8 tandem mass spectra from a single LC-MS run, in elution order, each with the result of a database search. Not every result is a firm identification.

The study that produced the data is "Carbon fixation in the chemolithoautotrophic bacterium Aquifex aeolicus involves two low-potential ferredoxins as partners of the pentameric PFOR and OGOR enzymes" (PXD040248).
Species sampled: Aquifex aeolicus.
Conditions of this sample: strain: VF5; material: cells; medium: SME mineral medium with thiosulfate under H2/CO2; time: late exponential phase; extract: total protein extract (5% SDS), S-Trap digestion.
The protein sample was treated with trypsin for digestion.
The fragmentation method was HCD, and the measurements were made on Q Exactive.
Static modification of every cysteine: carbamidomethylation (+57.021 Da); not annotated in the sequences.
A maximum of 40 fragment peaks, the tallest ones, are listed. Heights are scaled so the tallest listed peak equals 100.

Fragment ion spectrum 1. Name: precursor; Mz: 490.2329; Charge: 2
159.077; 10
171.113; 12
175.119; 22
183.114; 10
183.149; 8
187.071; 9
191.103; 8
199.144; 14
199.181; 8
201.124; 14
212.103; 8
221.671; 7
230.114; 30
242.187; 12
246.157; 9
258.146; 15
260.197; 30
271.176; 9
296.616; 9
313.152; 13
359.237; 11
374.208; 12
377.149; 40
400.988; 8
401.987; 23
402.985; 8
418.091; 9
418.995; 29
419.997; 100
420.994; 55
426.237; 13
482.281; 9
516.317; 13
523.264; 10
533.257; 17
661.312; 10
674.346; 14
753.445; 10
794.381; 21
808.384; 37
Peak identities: none made
Candidate: unidentified

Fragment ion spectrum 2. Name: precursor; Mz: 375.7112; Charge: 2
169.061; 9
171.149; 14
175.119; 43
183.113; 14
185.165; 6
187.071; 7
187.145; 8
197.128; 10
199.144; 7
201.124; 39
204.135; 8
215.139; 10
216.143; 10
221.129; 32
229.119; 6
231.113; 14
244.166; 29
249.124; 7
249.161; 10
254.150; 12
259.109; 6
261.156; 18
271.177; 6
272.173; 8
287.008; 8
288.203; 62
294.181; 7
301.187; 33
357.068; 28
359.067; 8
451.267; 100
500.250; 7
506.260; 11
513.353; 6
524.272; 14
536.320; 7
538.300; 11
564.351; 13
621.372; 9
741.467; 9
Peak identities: none made
Candidate: unassigned

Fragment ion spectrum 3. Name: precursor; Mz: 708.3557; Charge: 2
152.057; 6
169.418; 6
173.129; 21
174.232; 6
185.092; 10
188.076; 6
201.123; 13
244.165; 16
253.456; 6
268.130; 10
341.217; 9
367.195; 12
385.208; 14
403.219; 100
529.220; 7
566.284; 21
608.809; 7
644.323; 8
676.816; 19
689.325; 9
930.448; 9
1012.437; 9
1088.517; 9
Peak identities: none made
Candidate: unknown

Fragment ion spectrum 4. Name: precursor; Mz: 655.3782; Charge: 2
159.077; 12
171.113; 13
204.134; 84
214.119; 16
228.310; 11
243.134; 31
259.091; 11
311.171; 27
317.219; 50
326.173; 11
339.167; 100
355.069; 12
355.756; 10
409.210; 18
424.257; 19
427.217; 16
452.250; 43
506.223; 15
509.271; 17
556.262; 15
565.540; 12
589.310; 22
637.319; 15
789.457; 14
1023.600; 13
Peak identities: none made
Candidate: no peptide assigned

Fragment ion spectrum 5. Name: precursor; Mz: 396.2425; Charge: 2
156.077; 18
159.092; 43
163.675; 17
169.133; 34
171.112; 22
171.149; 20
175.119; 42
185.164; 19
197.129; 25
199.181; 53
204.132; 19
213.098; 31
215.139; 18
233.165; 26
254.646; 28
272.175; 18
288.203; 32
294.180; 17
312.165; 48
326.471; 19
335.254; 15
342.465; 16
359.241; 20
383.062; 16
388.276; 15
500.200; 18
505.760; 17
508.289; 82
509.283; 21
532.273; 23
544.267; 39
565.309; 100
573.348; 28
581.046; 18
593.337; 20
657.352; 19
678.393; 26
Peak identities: 175.119 -> y1; 508.289 -> y4; 254.646 -> y4++; 565.309 -> y5; 678.393 -> y6; 199.181 -> a2
Candidate: LLGIYGR, probability 60%; or something else, probability 40%

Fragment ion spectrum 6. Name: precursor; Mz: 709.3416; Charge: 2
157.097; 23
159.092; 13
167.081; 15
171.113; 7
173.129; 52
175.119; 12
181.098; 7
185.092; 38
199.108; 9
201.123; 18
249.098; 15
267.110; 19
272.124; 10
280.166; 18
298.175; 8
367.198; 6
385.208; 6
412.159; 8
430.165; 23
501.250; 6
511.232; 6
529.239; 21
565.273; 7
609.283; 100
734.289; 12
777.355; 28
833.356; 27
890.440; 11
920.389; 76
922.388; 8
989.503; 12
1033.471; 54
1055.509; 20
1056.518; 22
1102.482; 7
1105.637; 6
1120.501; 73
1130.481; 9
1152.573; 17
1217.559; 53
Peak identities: none made
Candidate: no peptide assigned

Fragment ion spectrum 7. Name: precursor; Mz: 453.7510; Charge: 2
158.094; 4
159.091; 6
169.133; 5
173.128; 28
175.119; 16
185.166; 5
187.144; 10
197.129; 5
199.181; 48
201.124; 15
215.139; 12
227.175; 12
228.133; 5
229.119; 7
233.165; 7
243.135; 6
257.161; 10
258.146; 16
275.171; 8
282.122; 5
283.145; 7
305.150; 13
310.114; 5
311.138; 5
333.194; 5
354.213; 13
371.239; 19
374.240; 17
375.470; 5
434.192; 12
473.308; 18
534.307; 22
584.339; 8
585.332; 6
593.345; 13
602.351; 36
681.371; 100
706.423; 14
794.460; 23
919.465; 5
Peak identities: none made
Candidate: unknown

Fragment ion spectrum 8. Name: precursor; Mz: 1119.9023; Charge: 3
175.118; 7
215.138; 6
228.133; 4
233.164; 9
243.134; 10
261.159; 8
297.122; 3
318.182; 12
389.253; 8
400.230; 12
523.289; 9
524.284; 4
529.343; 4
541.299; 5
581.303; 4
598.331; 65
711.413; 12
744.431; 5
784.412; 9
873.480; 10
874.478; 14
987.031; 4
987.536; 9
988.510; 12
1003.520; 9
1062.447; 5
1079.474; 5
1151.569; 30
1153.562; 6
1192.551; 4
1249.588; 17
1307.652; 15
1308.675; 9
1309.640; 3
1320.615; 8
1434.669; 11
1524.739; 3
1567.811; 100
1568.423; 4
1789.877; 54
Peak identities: none made
Candidate: unidentified